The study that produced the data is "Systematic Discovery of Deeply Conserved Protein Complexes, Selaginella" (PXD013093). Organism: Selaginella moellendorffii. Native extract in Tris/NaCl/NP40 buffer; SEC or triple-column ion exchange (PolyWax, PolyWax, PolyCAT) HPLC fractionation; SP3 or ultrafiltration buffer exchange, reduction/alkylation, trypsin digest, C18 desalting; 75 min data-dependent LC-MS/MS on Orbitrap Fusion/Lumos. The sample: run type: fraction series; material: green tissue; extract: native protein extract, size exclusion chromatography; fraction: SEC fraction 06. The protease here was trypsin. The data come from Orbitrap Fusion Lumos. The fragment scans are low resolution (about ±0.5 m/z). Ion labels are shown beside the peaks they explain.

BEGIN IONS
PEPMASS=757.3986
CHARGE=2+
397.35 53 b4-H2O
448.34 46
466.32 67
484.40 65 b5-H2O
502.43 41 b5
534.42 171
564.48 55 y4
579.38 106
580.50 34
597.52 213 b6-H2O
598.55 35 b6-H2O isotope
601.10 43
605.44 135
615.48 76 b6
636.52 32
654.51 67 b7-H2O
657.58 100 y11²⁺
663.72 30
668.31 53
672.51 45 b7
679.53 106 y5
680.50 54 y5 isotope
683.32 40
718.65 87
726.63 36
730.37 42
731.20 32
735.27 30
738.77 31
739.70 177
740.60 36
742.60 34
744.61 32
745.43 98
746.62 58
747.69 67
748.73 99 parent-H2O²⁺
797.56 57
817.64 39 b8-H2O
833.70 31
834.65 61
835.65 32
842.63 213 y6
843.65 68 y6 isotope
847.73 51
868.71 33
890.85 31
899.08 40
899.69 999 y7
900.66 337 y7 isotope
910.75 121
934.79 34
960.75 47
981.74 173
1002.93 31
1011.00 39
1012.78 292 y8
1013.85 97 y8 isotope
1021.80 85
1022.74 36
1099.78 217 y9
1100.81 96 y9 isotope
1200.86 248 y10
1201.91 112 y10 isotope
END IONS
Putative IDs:
1. EAITSIGYDYILR (very strong, 99%)
PTMs: none | Formula: C69H108N16O22 | Precursor mass error: +0.2 ppm | Explained intensity: 61% | Backbone bonds with an ion: 8 of 12 | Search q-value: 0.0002 | Protein match: Mitochondrial import receptor subunit TOM40-1 (SELMODRAFT_180110, D8QNZ8) | Residues: 265-277 | Observed mass: 1512.783 Da | Order not shown by the fragments: E1-A2, Y10-R13